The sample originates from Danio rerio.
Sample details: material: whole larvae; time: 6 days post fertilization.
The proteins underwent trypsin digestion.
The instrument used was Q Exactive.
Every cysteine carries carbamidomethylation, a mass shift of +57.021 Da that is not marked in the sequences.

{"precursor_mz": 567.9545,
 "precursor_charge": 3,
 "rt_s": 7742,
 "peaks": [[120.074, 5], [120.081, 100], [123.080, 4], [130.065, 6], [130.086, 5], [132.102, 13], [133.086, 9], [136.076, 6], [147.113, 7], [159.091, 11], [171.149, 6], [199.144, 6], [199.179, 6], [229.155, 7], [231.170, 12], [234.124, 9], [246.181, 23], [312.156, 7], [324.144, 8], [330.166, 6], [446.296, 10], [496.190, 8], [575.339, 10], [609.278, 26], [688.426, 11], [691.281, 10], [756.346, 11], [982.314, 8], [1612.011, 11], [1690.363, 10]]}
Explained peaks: y1 = 147.113; y2 = 246.181; y4 = 446.296; y5 = 575.339; y6 = 688.426; b2 = 324.144; b4 = 496.190; b5 = 609.278; b6 = 756.346; y1-NH3 = 130.086; y2-NH3 = 229.155; LES-H2O internal = 312.156; LES internal = 330.166; immonium F = 120.081; immonium W = 159.091
Putative IDs:
  WHDGLFEELESLVK	very strong, 99%
Formula: C79H116N18O24
Precursor mass error: +0.4 ppm
Intensity explained: 67%
Source protein: Dihydropyrimidinase-related protein 4 isoform X1 (dpysl4, A0A8M9Q8F2)
Protein positions: 245-258